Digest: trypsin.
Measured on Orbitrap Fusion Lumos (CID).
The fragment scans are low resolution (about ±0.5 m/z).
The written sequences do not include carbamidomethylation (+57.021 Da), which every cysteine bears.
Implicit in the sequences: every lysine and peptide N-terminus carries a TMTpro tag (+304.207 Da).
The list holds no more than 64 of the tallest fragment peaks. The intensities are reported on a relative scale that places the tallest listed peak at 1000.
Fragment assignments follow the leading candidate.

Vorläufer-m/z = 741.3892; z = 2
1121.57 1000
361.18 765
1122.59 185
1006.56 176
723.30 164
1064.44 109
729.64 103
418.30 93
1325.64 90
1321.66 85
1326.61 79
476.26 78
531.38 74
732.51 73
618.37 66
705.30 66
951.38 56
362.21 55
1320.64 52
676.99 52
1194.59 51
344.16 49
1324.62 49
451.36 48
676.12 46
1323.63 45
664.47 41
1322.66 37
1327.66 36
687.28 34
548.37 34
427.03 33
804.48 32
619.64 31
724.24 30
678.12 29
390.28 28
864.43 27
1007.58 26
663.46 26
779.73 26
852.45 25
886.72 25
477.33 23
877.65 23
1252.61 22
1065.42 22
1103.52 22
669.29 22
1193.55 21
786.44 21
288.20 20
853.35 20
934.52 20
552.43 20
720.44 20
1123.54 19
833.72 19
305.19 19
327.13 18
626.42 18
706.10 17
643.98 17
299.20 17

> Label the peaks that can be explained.
344.16 y2-NH3 | 361.18 y2 | 362.21 y2 M+1 | 390.28 a1 | 418.30 b1 | 531.38 b2 | 618.37 b3 | 732.51 parent-H2O++ | 786.44 b4-H2O | 804.48 b4 | 864.43 y6 | 951.38 y7 | 1006.56 b6 | 1007.58 b6 M+1 | 1064.44 y8 | 1065.42 y8 M+1 | 1103.52 b7-H2O | 1121.57 b7 | 1122.59 b7 M+1

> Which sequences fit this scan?
LLSWSDDWR (99%)

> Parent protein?
5', 3'-nucleotidase, cytosolic (Nt5c, D3ZWR1), residues 241 to 249.

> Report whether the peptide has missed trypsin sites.
Missed cleavages: none.